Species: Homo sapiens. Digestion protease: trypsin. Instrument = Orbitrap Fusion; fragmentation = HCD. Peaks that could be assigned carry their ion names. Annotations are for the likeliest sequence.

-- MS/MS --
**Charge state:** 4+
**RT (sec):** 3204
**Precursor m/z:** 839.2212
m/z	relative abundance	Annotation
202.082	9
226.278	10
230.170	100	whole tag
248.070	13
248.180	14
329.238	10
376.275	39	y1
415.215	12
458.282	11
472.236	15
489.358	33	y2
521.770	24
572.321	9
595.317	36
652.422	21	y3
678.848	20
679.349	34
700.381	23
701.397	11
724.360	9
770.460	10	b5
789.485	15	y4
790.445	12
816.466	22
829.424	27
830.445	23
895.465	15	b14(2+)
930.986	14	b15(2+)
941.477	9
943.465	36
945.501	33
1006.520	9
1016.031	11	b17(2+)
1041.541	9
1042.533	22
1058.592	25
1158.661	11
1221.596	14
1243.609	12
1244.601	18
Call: (+229.16)-LAVEQLQSHPEAQEALGPPLNIHYLK(+229.16)
Estimated confidence: 0.90
Runners-up: nothing close
Mods: a TMT 6/10/11-plex tag on the N-terminus and a TMT 6/10/11-plex tag on K26 | Calculated mass: 3352.8549 Da | Intensity explained: 32% | Bond coverage: 8 of 25 | Species: Homo sapiens